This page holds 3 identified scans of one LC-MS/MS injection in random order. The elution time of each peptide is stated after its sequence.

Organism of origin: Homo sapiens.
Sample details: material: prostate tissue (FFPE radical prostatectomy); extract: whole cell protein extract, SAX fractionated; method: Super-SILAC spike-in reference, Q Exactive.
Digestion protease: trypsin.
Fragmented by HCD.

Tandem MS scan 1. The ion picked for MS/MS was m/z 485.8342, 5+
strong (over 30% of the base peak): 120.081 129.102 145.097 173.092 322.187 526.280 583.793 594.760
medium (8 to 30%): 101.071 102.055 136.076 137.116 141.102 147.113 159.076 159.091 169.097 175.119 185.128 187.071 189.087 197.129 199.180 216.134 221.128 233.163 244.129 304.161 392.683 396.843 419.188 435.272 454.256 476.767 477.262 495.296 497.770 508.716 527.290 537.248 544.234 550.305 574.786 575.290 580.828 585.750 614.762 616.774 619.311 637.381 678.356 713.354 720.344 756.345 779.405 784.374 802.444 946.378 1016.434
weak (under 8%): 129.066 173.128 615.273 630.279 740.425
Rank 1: TAADKDRGEEDADGSKTQDLFR
Est. probability: 0.99
Other contenders: none
Assignments:
101.071  Imm-Q
102.055  Imm-E
120.081  Imm-F
145.097  a2
159.076  int(AD-CO)
173.092  b2
175.119  y1
187.071  int(AD)
216.134  a3
244.129  b3
322.187  y2
396.843  b11+++
435.272  y3
454.256  y7++
497.770  y8++
526.280  y9++
537.248  b10++
574.786  y10-H2O++
575.290  y10-H2O++ M+1
583.793  y10++
585.750  b11-H2O++
594.760  b11++
619.311  y11++
630.279  b12++
678.356  y5
779.405  y6
Elution time: 71.8 minutes

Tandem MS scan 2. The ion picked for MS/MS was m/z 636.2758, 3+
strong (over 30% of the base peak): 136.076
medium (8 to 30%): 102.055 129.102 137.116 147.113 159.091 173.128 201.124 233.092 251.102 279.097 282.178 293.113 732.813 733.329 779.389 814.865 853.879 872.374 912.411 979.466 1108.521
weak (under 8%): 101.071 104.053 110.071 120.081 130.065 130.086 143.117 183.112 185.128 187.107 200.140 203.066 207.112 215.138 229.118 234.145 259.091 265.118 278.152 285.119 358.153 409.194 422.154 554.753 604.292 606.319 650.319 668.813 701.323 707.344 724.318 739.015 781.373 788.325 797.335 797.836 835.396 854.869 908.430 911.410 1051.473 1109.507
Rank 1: YDYEEVEAEGANKMMK
Est. probability: 0.90
Other contenders: none
Assignments:
102.055  Imm-E
104.053  Imm-M
129.102  y1-H2O
130.086  y1-NH3
136.076  Imm-Y
147.113  y1
201.124  int(EV-CO)
229.118  int(EV)
251.102  a2
259.091  int(EE)
265.118  int(YE-CO)
278.152  y2
279.097  b2
293.113  int(YE)
409.194  y3
422.154  int(YEE)
554.753  y10++
604.292  y11++
668.813  y12++
733.329  y13++
779.389  y7
814.865  y14++
872.374  y15++
908.430  y8
979.466  y9
Elution time: 103.0 minutes

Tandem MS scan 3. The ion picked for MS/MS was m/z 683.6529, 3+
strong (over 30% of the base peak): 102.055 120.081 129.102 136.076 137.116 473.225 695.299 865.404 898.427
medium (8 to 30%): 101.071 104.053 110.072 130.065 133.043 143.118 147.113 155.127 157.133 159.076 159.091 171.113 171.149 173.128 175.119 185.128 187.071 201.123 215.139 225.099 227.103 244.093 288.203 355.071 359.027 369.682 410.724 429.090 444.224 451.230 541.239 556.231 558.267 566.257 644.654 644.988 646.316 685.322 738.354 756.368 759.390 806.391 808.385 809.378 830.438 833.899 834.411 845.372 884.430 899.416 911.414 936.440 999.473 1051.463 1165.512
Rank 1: KWENPTQNN(+0.98)AGLEDFER
Est. probability: 0.90
Other contenders: KWENPTQN(+0.98)NAGLEDFER (confidence 0.05)
Assignments for the leading candidate:
101.071  Imm-Q
102.055  Imm-E
120.081  Imm-F
159.091  Imm-W
175.119  y1
244.093  int(N(+0.98)AG)
369.682  b6-H2O++
444.224  b3
451.230  y3
541.239  b4-NH3
558.267  b4
566.257  y4
695.299  y5
738.354  b6-H2O
756.368  b6
808.385  y6
865.404  y7
884.430  b7
936.440  y8
1051.463  y9
1165.512  y10
Elution time: 113.2 minutes